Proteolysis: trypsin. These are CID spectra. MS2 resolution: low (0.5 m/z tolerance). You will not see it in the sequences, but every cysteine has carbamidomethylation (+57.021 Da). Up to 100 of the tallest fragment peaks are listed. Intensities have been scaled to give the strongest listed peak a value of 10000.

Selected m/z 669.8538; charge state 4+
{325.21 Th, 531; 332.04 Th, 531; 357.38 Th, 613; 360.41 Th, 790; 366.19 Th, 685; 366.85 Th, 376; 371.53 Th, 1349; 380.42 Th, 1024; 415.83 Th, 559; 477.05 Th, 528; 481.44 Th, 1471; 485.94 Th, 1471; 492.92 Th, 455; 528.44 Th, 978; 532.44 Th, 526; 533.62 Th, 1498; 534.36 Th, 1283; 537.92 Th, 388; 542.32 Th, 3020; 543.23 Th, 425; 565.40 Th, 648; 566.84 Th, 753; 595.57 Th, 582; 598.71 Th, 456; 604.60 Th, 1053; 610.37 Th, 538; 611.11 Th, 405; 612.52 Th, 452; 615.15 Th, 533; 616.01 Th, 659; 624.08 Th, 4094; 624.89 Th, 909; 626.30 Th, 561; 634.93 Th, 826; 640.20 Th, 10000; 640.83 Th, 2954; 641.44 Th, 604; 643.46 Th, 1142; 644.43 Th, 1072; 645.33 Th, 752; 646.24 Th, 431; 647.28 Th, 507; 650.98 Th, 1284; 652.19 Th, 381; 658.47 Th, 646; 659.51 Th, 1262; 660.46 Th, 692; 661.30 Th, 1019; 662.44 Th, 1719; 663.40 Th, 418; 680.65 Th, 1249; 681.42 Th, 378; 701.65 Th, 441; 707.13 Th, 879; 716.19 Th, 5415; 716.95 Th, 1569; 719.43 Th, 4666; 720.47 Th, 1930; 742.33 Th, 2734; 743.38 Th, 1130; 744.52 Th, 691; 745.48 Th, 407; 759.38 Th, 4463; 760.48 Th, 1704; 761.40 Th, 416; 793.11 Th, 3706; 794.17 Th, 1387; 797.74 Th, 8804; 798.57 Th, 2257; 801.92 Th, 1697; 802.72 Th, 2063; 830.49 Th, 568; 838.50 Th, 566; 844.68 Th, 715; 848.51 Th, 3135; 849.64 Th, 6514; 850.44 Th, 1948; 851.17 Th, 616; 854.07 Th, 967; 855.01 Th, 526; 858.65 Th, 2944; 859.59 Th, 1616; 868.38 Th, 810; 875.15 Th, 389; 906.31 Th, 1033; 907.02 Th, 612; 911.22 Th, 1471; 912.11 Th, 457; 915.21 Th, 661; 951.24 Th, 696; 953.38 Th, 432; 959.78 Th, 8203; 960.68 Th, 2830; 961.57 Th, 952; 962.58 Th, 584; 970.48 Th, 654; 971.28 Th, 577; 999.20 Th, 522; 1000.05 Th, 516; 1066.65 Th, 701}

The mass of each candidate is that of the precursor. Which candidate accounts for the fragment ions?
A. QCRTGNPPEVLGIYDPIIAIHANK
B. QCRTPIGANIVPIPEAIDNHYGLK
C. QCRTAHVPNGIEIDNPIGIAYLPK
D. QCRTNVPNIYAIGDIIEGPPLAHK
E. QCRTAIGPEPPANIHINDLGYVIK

Candidate D: QCRTNVPNIYAIGDIIEGPPLAHK. Number of matched b and y ions: 7 for A, 10 for B, 13 for C, 32 for D and 9 for E.

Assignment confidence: secure
Fragment annotation: 640.20 = y18^3, 797.74 = y15^2, 959.78 = y18^2, 849.64 = b15-18^2, 716.19 = y14^2 or b12^2, 719.43 = y7, 759.38 = b6, 624.08 = y12^2 or b10^2, 793.11 = b14-18^2, 848.51 = y8, 542.32 = b9^2, 858.65 = b15^2, 742.33 = b6-17, 720.47 = y7 M+1, 662.44 = y6, 760.48 = b6 M+1, 801.92 = b14^2, 481.44 = y9^2, 485.94 = b8^2, 911.22 = y17^2, 659.51 = b11^2, 680.65 = y13^2, 743.38 = b6-17 M+1, 380.42 = b6^2, 854.07 = y16^2, 707.13 = b12-18^2 or y14-18^2, 970.48 = b8, 565.40 = y5, 830.49 = y8-18, 663.40 = y6 M+1